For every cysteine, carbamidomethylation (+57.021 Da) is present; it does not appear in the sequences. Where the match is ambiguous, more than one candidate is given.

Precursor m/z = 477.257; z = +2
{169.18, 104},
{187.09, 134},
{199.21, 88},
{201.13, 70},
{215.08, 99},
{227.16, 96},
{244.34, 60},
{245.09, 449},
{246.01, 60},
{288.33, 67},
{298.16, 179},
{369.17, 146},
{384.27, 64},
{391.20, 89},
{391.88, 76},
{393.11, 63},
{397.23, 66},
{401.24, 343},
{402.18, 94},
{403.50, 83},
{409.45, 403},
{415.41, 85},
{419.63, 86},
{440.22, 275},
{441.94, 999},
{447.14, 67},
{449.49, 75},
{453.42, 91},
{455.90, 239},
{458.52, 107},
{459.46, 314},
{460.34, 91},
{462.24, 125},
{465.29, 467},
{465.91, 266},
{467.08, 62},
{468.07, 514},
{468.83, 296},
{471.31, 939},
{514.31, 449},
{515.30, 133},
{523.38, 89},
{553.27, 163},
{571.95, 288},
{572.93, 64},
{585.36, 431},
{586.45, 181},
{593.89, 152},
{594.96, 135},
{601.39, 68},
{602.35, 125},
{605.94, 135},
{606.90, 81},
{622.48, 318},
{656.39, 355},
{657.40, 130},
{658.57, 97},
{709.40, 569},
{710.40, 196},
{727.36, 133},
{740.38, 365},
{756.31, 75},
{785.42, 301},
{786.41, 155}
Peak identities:
m/z 245.09: y2
m/z 401.24: y3
m/z 514.31: y4
m/z 585.36: y5
m/z 656.39: y6
m/z 785.42: y7
m/z 441.94: y8^2
m/z 169.18: b2
m/z 298.16: b3
m/z 369.17: b4
m/z 440.22: b5
m/z 553.27: b6
m/z 709.40: b7
m/z 227.16: y2-18
m/z 468.07: prec-18^2
m/z 402.18: y3 iso1
m/z 515.30: y4 iso1
m/z 586.45: y5 iso1
m/z 657.40: y6 iso1
m/z 710.40: b7 iso1
m/z 786.41: y7 iso1
Proposed peptide: APEAALRPE
Posterior probability: 99%
Modifications: none
Formula: C41H68N12O14
Theoretical neutral mass: 952.4978 Da
Explained intensity: 48%
Backbone bonds with an ion: 7 of 8
Specificity: one end was not made by the enzyme
Order taken from the database: P8-E9

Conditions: Experimental condition: run type: standard; material: synthetic tryptic peptide pool. Setup: Orbitrap Fusion ETD, CID. The fragment scans are low resolution (about ±0.5 m/z). Source: synthetic peptides.